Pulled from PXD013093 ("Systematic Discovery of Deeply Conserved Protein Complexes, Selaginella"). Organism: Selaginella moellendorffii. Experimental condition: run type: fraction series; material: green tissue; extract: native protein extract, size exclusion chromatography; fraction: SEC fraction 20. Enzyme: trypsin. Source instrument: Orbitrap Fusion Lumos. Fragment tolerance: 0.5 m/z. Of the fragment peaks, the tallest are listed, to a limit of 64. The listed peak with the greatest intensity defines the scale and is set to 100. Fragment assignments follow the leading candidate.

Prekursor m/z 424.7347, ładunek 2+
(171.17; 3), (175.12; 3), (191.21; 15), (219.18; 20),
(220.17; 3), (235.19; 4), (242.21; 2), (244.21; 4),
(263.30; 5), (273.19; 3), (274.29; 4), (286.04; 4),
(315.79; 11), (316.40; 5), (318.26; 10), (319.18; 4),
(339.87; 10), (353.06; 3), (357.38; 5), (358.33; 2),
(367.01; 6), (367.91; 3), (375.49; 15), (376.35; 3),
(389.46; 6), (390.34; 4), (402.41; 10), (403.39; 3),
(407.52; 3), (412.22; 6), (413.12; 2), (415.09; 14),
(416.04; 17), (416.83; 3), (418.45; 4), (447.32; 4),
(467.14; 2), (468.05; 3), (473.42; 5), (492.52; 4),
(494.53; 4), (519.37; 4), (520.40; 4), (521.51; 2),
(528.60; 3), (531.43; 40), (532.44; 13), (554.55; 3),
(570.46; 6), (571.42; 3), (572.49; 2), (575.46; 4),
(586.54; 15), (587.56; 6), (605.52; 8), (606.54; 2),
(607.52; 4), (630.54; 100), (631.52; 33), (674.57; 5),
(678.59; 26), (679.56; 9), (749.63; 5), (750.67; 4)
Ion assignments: 630.54 y5, 531.43 y4, 631.52 y5 13C, 219.18 b2, 416.04 parent-H2O(2+), 191.21 a2, 532.44 y4 13C, 315.79 y5(2+), 402.41 y3, 318.26 b3, 674.57 b6, 274.29 y2, 447.32 b4, 575.46 b5, 403.39 y3 13C, 175.12 y1
ID: AFVEQVR (almost certain, 99%)
Calculated mass: 847.4552 Da
Bonds covered: 5 of 6